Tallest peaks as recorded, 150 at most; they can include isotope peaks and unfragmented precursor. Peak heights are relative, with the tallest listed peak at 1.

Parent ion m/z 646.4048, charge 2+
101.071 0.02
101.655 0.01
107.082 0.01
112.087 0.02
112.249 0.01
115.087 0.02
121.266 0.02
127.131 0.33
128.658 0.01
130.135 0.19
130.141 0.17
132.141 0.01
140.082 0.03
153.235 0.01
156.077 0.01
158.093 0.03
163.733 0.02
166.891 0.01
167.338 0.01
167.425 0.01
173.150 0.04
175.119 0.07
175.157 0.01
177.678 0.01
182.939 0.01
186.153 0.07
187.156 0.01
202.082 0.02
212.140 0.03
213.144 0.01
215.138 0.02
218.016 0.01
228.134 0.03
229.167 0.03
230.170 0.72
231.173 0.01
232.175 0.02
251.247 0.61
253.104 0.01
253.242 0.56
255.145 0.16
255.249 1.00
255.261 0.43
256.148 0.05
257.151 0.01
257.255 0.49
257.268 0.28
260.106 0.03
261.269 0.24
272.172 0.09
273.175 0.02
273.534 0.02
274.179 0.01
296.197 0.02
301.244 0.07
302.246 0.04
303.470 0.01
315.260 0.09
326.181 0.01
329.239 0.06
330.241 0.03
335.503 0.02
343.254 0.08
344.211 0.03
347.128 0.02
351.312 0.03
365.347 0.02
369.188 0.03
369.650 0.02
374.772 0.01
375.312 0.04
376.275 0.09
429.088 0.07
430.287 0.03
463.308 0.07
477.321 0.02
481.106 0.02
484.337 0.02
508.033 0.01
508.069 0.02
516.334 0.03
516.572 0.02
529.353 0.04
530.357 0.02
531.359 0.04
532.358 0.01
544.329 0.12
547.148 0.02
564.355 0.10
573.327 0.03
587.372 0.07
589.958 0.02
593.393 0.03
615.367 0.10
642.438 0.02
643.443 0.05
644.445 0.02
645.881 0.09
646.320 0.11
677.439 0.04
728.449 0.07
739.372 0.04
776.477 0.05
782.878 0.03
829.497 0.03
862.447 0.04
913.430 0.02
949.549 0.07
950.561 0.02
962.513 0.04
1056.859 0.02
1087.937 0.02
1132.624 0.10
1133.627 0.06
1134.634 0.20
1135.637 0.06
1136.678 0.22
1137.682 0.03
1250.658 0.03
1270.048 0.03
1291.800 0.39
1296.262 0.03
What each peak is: [(230.170, "intact tag"), (1291.800, "precursor+"), (127.131, "reporter"), (130.135, "reporter"), (130.141, "reporter"), (544.329, "b3+"), (615.367, "b4+"), (564.355, "y3+"), (376.275, "y1+"), (315.260, "a1+"), (343.254, "b1+"), (728.449, "b5+"), (463.308, "y2+"), (587.372, "a4+"), (949.549, "y7+"), (677.439, "y4+"), (829.497, "b6+"), (430.287, "b2+"), (516.334, "a3+"), (231.173, "intact tag isotope")]
Leading candidate: (+229.16)-LSNALTSK(+229.16) (confidence 90%)
Molecular formula: C51[13C]8H104N12[15N]2O17; Mass error: +2.9 ppm; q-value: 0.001; Organism: Cyprinodon variegatus; Observed mass: 1290.795 Da

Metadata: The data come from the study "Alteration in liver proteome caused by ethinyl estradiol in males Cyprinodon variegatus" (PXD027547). The sample analysed here came from Cyprinodon variegatus. Recorded for this sample: run type: fraction series; material: liver; sex: male; TMT mix: 5 ethinyl estradiol 100 ng/L pools and 5 solvent control (DMSO) pools; time: 7 days exposure. The peptides result from digestion with trypsin. Instrument for these spectra: LTQ Orbitrap Elite.